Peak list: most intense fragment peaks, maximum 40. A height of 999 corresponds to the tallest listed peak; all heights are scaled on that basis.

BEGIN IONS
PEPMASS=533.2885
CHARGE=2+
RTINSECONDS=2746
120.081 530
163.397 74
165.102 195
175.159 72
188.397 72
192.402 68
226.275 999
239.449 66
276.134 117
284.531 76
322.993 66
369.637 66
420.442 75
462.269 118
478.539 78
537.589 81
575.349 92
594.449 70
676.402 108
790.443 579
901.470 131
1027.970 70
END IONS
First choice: FQNTLTSVR, 99%
Elemental formula: C46H76N14O15
Calculated mass: 1064.5615 Da
Matched intensity: 44%
Backbone bonds with an ion: 4 of 8
Precursor neutral mass: 1064.562 Da
Annotation: 120.081 is immonium F; 276.134 is b2; 462.269 is y4; 575.349 is y5; 676.402 is y6; 790.443 is y7; 901.470 is y8-NH3

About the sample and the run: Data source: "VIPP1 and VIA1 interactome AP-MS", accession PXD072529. Organisms in this study: Synechocystis sp. PCC 6803 and Chlamydomonas reinhardtii. Sample conditions: extract: co-immunoprecipitation eluate, in-gel trypsin digest. Protease used: trypsin. The data were collected using HCD fragmentation.